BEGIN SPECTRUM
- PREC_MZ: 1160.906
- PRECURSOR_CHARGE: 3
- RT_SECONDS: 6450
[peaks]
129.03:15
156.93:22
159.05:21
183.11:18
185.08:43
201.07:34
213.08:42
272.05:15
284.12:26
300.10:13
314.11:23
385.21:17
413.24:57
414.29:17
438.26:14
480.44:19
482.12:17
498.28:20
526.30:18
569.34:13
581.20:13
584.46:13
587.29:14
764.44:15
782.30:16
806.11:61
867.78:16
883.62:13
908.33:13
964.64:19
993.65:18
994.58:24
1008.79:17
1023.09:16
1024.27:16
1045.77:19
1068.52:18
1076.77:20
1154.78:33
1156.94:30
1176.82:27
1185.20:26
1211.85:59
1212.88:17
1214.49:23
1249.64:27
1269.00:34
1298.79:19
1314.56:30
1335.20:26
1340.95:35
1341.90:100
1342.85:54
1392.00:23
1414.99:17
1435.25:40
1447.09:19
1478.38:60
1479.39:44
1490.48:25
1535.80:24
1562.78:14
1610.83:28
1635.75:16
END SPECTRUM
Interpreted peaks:
185.08 → a(2)
201.07 → y(3)++
213.08 → b(2)
272.05 → y(2)
284.12 → b(3)
385.21 → a(4)
413.24 → b(4)
414.29 → b(4) isotope
498.28 → a(5)
526.30 → b(5)
584.46 → y(5)
806.11 → y(15)++
964.64 → y(18)++
1045.77 → y(19)++
1211.85 → y(22)++
1249.64 → a(12)
1341.90 → y(24)++
1478.38 → y(27)++
1535.80 → b(14)-H2O
1610.83 → y(15)
Ranking: {"LVAEISSVFLDCLYTTDPVTQGNQMNGSPKPR": "90%"}
Modifications: none | Calculated monoisotopic mass: 3479.7065 Da | Matched intensity: 42% | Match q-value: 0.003 | From protein: Sphingosine-1-phosphate lyase 1 (Sgpl1, Q8R0X7) | Neutral mass: 3479.696 Da | Order not fixed by the main ion series: L1-V2, S6-V8, F9-L10, D11-L13, T15-D17, P18-G27, S28-P29, P31-R32

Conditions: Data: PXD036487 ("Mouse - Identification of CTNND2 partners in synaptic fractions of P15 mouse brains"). The sample comes from Mus musculus. Sample details: strain: Swiss; material: brain synaptic membrane fraction; time: postnatal day 15. Proteolysis was carried out with trypsin. MS/MS on Orbitrap Fusion, fragmentation by HCD. Fragment m/z values are accurate only to about 0.5.